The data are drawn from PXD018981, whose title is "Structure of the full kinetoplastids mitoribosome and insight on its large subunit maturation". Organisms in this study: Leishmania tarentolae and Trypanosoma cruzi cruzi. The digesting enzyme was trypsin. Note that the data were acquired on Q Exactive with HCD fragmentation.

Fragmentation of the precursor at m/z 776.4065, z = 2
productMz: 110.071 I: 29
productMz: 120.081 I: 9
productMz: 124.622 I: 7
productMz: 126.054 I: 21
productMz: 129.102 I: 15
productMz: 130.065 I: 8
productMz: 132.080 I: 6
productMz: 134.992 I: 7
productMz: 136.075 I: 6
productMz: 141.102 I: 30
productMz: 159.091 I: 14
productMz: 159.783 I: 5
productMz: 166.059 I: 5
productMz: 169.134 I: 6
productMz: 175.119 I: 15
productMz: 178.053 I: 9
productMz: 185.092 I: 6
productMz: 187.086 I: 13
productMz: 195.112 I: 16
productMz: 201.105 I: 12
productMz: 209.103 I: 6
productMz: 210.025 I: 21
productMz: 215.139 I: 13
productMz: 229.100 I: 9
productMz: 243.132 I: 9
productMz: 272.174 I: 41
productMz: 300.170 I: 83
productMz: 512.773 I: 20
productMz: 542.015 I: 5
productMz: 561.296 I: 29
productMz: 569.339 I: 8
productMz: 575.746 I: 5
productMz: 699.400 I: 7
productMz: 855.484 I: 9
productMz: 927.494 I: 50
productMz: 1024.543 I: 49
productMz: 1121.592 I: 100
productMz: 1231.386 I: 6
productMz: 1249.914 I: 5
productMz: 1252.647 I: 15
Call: LWMPPPSSSPSLPR
Estimated confidence: very high
Theoretical neutral mass: 1550.7915 Da
Error: +4.5 ppm
Source protein: Mitochondrial glycoprotein-like protein (LtaPh_0508100, A0A640K9L5)
Protein positions: 152-165
Organism: Leishmania tarentolae
Order taken from the database: L1-W2, P6-S9, P10-L12
Matched peaks: {"Imm-W": 159.091, "y1": 175.119, "internal-PS": 185.092, "internal-PP": 195.112, "internal-MP-28": 201.105, "internal-MP": 229.100, "y2": 272.174, "b2": 300.170, "y10^2": 512.773, "y11^2": 561.296, "y5": 569.339, "y9": 927.494, "y10": 1024.543, "y11": 1121.592, "y12": 1252.647}